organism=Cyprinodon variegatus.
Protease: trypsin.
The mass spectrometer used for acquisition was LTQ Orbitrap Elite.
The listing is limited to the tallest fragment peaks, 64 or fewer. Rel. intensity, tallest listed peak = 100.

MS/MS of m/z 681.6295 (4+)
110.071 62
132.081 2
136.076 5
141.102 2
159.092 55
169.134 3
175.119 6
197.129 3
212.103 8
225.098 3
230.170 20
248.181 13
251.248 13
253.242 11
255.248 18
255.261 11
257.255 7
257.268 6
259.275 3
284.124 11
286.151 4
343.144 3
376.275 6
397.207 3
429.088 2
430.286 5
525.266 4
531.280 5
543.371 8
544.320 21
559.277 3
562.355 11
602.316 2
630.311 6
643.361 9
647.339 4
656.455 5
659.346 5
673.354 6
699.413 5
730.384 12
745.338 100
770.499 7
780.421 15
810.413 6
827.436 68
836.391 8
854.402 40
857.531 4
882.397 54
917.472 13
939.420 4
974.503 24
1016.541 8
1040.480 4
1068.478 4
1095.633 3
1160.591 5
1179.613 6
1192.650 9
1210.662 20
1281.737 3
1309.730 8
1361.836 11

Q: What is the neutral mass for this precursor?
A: (m/z − 1.00728) × 4 = 2722.489 Da.

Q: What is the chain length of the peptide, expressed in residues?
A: 19 residues in total.

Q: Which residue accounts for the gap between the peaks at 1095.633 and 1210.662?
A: The residue mass of aspartate (D) is 115.027, which matches the gap of 115.029.

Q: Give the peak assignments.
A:
y1 +K(tmt): 376.275
y2 +W: 562.355
y3 +H: 699.413
b2 +(tmt)-SI: 430.286
b3 +L: 543.371
b4 +L: 656.455
b5 +N: 770.499
b6 +S: 857.531
b8 +HT: 1095.633
b9 +D: 1210.662
b10 +V: 1309.730
b9-H2O: 1192.650
a10: 1281.737
imm(H): 110.071
imm(Y): 136.076
imm(W): 159.092
cleaved tag: 230.170

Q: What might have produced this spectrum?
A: (tmt)-SILLNSHTDVVPVYQEHWK(tmt) [0.99]